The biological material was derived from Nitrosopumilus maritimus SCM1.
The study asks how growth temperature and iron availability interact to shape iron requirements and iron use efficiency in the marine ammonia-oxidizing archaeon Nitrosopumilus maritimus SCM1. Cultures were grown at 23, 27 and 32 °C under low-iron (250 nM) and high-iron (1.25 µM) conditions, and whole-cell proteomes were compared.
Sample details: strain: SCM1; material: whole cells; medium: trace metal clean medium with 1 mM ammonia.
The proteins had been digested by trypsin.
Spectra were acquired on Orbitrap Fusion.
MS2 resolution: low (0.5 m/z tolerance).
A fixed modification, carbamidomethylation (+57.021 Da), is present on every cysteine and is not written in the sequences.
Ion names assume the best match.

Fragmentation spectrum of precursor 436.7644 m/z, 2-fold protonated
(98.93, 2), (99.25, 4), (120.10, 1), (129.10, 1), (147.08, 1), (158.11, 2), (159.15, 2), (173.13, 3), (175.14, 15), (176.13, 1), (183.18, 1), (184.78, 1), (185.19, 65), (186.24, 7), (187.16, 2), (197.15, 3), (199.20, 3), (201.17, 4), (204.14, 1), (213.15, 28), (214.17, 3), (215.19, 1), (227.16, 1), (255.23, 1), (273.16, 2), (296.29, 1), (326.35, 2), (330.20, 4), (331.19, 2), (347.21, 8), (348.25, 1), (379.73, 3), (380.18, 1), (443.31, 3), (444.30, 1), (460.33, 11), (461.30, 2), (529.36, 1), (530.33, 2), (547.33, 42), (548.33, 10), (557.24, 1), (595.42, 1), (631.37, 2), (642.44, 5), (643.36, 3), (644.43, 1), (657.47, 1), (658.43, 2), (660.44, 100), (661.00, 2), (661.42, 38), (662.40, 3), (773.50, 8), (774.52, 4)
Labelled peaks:
y1	175.14
y3	347.21
y4	460.33
y5	547.33
y6	660.44
y7	773.50
b2	213.15
y1-NH3	158.11
y2-NH3	273.16
y3-NH3	330.20
y4-NH3	443.31
y6-H2O	642.44
a2	185.19
y4 M+1	461.30
y5 M+1	548.33
y7 M+1	774.52
ID: VILSLGDR
Chance of being right: 99%
Formula: C38H69N11O12
Error: +1.8 ppm
Explained intensity: 73%
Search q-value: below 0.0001
Source protein: Small ribosomal subunit protein eS4 (rps4e, A9A5I3)
Location: 209-216
Taxon: Nitrosopumilus maritimus
Precursor neutral mass: 871.514 Da
Residues the ladder does not order: G6-D7